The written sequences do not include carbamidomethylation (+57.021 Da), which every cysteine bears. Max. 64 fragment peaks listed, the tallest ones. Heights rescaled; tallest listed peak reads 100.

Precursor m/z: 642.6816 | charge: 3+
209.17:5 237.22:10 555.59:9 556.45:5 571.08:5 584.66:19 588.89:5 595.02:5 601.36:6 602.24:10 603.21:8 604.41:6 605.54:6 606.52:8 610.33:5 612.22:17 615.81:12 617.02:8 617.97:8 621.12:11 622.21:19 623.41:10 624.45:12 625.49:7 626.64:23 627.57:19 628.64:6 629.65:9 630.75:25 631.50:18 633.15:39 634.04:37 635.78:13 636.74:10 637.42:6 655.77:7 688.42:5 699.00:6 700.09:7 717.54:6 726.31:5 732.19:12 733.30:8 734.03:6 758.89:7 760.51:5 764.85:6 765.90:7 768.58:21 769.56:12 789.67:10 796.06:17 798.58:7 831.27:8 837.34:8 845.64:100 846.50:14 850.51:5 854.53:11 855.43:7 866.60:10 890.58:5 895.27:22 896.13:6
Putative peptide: HVVQSLSTQQEKETIAK - near certain, 99%
Calculated monoisotopic mass: 1925.0218 Da
Mass error: +0.6 ppm
Share of listed intensity explained: 24%
Backbone bonds with an ion: 7 of 16
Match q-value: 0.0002
Fragment matches:
209.17 5 a2
237.22 10 b2
555.59 9 ?
556.45 5 ?
571.08 5 ?
584.66 19 ?
588.89 5 ?
595.02 5 ?
601.36 6 ?
602.24 10 ?
603.21 8 ?
604.41 6 ?
605.54 6 ?
606.52 8 ?
610.33 5 ?
612.22 17 ?
615.81 12 ?
617.02 8 ?
617.97 8 ?
621.12 11 ?
622.21 19 ?
623.41 10 ?
624.45 12 ?
625.49 7 ?
626.64 23 ?
627.57 19 ?
628.64 6 ?
629.65 9 ?
630.75 25 ?
631.50 18 ?
633.15 39 ?
634.04 37 ?
635.78 13 ?
636.74 10 ?
637.42 6 ?
655.77 7 ?
688.42 5 y12^2+
699.00 6 ?
700.09 7 ?
717.54 6 ?
726.31 5 ?
732.19 12 y13^2+
733.30 8 ?
734.03 6 ?
758.89 7 ?
760.51 5 ?
764.85 6 ?
765.90 7 ?
768.58 21 ?
769.56 12 ?
789.67 10 ?
796.06 17 y14^2+
798.58 7 b14^2+
831.27 8 ?
837.34 8 ?
845.64 100 y15^2+
846.50 14 ?
850.51 5 ?
854.53 11 ?
855.43 7 ?
866.60 10 ?
890.58 5 b16^2+
895.27 22 y16^2+
896.13 6 ?

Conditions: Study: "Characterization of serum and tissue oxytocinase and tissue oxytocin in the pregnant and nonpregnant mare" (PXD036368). Sample organism: Equus caballus. The study characterizes oxytocinase (LNPEP) and oxytocin (OXT) in mares across reproductive states and tissues. For LC-MS/MS, SDS-PAGE gel bands at the expected molecular weights of LNPEP (about 115-150 kDa) and OXT (about 10-17 kDa) were excised from equine tissue extracts to confirm protein identity. Protease: trypsin. The instrument was Orbitrap Fusion. MS2 resolution: low (0.5 m/z tolerance).